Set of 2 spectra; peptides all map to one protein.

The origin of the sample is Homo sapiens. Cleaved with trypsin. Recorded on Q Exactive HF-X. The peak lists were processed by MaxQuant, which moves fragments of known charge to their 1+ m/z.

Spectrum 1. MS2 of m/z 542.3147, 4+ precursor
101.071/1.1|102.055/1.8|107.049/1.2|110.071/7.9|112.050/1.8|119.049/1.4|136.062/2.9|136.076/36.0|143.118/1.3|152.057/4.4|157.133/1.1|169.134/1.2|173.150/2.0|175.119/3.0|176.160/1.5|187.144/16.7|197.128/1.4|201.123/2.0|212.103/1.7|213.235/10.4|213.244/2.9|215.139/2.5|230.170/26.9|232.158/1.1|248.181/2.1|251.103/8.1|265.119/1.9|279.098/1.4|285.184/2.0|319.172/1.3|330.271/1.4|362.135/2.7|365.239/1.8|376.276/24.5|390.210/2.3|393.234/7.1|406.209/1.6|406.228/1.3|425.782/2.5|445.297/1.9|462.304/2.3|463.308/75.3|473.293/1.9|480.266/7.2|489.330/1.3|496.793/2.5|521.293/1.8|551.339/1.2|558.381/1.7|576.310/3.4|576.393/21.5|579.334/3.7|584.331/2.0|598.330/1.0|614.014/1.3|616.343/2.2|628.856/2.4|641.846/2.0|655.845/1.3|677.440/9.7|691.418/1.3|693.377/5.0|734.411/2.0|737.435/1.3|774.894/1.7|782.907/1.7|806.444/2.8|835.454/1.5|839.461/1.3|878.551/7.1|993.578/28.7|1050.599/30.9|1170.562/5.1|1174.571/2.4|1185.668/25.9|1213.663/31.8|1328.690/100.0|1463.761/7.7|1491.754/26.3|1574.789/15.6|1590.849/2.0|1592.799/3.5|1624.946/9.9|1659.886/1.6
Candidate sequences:
  (tmt)-YSVNPNK(tmt)VDDLSK(tmt), 0.99
Peak assignments:
y1 376.276
y2 463.308
y2^2 232.158
y3 576.393
y4 691.418
y5 806.444
y9^2 737.435
b1 393.234
b2 480.266
b3 579.334
b4 693.377
b10 1590.849
y2-H2O 445.297
y3-H2O 558.381
a1 365.239
a3 551.339
imm. Y 136.076
whole tag 230.170

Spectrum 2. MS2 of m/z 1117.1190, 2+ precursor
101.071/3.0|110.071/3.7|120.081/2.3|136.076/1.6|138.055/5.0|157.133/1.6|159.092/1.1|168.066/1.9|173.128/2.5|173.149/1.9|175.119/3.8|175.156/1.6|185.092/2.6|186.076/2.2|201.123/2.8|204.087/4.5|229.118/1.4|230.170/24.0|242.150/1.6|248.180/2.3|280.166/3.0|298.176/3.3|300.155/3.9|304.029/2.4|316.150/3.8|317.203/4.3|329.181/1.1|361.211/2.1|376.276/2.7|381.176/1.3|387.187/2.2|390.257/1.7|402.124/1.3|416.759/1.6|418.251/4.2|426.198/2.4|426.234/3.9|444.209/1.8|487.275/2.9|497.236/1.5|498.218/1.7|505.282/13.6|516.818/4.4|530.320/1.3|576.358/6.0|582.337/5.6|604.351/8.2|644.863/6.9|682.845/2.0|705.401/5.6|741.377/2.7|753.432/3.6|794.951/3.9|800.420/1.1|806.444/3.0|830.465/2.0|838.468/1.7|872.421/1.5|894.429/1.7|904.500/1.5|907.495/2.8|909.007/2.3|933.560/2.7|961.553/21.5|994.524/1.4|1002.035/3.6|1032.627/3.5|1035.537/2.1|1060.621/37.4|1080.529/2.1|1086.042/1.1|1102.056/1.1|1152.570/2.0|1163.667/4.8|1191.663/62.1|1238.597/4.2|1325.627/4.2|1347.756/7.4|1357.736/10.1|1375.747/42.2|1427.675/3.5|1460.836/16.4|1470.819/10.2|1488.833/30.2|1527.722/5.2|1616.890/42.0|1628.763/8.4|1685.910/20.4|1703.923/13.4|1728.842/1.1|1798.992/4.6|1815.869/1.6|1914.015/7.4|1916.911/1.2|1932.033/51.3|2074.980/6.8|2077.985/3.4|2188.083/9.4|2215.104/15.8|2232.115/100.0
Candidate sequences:
  (tmt)-MNK(tmt)EVMPSIQSLDALV, 0.99
Peak assignments:
y5 530.320
b1 361.211
b4 961.553
b5 1060.621
b6 1191.663
b8 1375.747
b9 1488.833
b10 1616.890
b11 1703.923
b12^2 909.007
b13 1932.033
b14^2 1002.035
b8-H2O 1357.736
b9-H2O 1470.819
b11-H2O 1685.910
b12-H2O 1798.992
b13-H2O 1914.015
a4 933.560
a5 1032.627
a6 1163.667
a8 1347.756
a9 1460.836
internal SI-CO 173.128
internal PS 185.092
internal SI 201.123
internal EV 229.118
internal IQ 242.150
internal PSI-H2O 280.166
internal PSI 298.176
internal LDA 300.155
internal SLD 316.150
internal SIQ 329.181
internal SLDA 387.187
internal PSIQ 426.234
internal QSLD 444.209
imm. Q 101.071
whole tag 230.170

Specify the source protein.
Gastrokine-1 (GKN1, Q9NS71).

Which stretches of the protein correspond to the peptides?
MNKEVMPSIQSLDALV (86-101), YSVNPNKVDDLSK (121-133).

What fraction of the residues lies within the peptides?
They cover 16% of the protein, 29 of its 185 residues.